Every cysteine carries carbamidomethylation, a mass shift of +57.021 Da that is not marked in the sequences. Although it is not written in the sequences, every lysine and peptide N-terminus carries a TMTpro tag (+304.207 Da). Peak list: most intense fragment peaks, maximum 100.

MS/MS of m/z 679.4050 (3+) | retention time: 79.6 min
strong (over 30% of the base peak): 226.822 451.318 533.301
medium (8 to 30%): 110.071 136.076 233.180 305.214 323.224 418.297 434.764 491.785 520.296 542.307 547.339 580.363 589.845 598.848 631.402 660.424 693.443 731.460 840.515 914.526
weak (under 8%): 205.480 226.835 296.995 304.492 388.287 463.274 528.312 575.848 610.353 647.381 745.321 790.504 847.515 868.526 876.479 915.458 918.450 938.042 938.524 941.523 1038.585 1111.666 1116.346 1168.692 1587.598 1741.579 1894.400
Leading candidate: LELAHGGTLFLEK
Est. probability: 99%
Explained intensity: 52%
Bond coverage: 12 of 12
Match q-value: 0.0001
Neutral mass: 2035.193 Da
Residues whose order the peaks leave open: none
Annotation: 110.071 [imm(H)]; 305.214 [tag ion]; 418.297 [b1]; 434.764 [b5 2+]; 451.318 [y1]; 463.274 [b6 2+]; 491.785 [b7 2+]; 533.301 [b8-H2O 2+]; 542.307 [b8 2+]; 547.339 [b2]; 575.848 [y8-H2O 2+]; 580.363 [y2]; 589.845 [b9-H2O 2+]; 598.848 [b9 2+]; 660.424 [b3]; 693.443 [y3]; 731.460 [b4]; 840.515 [y4]; 868.526 [b5]; 1111.666 [y7]; 1168.692 [y8]

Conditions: Protein cleavage by trypsin. Spectrometer: Orbitrap Fusion Lumos.